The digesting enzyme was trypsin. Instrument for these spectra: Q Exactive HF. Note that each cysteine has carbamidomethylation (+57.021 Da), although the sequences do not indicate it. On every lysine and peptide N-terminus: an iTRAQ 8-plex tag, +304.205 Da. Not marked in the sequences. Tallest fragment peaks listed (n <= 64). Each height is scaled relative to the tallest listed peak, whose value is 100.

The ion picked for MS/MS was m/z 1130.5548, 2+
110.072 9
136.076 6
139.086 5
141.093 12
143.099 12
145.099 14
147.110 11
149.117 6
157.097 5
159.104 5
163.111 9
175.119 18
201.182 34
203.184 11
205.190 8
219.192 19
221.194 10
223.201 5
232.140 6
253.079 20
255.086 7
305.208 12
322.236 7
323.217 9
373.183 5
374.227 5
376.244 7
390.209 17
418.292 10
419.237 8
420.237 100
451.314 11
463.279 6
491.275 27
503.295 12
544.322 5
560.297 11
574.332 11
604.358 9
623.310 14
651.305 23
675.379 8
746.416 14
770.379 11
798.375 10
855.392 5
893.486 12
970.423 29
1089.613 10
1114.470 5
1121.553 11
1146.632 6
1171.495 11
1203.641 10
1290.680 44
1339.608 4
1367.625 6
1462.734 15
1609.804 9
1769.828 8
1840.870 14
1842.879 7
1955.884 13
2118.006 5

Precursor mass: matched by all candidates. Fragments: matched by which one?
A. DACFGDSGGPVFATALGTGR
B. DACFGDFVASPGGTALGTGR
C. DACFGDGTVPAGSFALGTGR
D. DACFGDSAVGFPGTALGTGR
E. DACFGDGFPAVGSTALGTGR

DACFGDSGGPVFATALGTGR, choice A. b and y ion matches: 25 for A, 17 for B, 16 for C, 18 for D and 17 for E.

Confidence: 0.99
Ions assigned: 175.119 -> y1 +R; 232.140 -> y2 +G; 390.209 -> y4 +GT; 503.295 -> y5 +L; 574.332 -> y6 +A; 675.379 -> y7 +T; 746.416 -> y8 +A; 893.486 -> y9 +F; 1089.613 -> y11 +PV; 1146.632 -> y12 +G; 1203.641 -> y13 +G; 1290.680 -> y14 +S; 1462.734 -> y16 +GD; 1609.804 -> y17 +F; 1769.828 -> y18 +C; 1840.870 -> y19 +A; 420.237 -> b1 +D; 491.275 -> b2 +A; 651.305 -> b3 +C; 798.375 -> b4 +F; 855.392 -> b5 +G; 970.423 -> b6 +D; 1114.470 -> b8 +SG; 1171.495 -> b9 +G; 1367.625 -> b11 +PV; 373.183 -> y4-NH3; 463.279 -> a2; 623.310 -> a3; 770.379 -> a4; 1121.553 -> precursor-H2O^2+